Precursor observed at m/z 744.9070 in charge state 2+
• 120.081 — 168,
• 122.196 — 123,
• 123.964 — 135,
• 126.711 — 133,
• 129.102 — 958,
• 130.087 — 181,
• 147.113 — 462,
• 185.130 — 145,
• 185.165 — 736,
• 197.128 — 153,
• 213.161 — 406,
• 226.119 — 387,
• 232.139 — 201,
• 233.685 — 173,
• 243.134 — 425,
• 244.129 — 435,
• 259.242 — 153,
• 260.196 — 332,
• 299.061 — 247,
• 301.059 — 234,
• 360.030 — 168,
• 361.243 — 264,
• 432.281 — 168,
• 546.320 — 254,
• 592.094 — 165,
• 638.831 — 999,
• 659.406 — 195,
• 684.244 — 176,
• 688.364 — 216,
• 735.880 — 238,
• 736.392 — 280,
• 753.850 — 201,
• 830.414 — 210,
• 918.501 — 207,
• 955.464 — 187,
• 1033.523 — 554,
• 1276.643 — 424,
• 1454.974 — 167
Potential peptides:
  LVDKDC[Carbamidomethyl]VLNATLK, 99%
Calculated mass: 1487.8018 Da | Mass error: -1.6 ppm | Share of listed intensity explained: 65% | Protein's organism: Homo sapiens | Residues whose order the peaks leave open: D3-K4, C6-V7
Peak identities: 638.831 (y(11)²⁺); 129.102 (y(1)-H2O); 185.165 (a(2)); 1033.523 (y(9)); 147.113 (y(1)); 244.129 (internal-DK); 1276.643 (y(11)); 213.161 (b(2)); 260.196 (y(2)); 736.392 (p-NH3²⁺); 361.243 (y(3)); 546.320 (y(5)); 688.364 (y(12)²⁺); 830.414 (b(7)); 918.501 (y(8)); 659.406 (y(6)); 130.087 (y(1)-NH3); 432.281 (y(4))

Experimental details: The biological source of the sample is Homo sapiens. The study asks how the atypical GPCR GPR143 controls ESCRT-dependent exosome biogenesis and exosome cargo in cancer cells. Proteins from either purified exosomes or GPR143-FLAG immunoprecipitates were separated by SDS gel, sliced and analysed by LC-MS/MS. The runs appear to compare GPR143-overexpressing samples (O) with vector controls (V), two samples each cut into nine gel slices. Instrument for these spectra: Q Exactive.